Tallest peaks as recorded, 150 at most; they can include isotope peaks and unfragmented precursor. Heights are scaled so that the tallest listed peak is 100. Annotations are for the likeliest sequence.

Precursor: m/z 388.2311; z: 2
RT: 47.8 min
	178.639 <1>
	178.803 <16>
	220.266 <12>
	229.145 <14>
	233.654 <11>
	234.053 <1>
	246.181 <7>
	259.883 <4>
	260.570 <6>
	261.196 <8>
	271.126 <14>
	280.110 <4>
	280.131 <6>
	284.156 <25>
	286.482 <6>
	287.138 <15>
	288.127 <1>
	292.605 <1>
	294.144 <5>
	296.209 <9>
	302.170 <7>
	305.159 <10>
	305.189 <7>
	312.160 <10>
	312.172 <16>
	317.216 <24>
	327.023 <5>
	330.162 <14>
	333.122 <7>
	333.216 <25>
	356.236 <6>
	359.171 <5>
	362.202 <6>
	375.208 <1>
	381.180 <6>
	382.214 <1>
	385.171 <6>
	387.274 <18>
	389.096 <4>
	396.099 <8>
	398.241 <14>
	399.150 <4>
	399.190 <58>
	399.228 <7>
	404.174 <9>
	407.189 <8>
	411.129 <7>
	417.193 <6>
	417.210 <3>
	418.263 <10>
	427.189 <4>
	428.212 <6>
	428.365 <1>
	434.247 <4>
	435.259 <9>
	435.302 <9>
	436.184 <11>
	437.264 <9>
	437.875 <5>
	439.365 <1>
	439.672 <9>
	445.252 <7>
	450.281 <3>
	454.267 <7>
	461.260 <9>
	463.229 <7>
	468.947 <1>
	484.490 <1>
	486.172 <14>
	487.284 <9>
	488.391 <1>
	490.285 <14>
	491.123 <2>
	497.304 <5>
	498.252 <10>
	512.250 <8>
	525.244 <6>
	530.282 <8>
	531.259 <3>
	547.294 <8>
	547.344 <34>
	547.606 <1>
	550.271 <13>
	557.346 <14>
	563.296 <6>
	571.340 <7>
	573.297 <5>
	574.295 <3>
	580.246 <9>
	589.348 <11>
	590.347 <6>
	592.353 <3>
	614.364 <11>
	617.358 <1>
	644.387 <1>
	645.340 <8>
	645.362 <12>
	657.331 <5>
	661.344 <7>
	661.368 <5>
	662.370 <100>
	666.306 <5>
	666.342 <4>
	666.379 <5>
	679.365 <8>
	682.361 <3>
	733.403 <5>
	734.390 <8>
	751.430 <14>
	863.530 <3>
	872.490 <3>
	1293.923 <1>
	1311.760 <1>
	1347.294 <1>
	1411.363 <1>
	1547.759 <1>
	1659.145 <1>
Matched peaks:
246.181 y2
333.216 y3
547.344 y5
662.370 y6
530.282 b5
645.340 y6-NH3
Assignment: IDITSVK, 80% / LDLTSVK, 10%
The I/L forms fit the peaks equally well.
Observed mass: 774.448 Da

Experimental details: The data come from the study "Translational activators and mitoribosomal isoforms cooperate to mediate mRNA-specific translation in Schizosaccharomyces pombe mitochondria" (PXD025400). The sample originates from Schizosaccharomyces pombe 927. Sample details: material: mitochondria; extract: anti-cMyc immunoprecipitate. Proteolysis: trypsin. Data were collected on timsTOF Pro.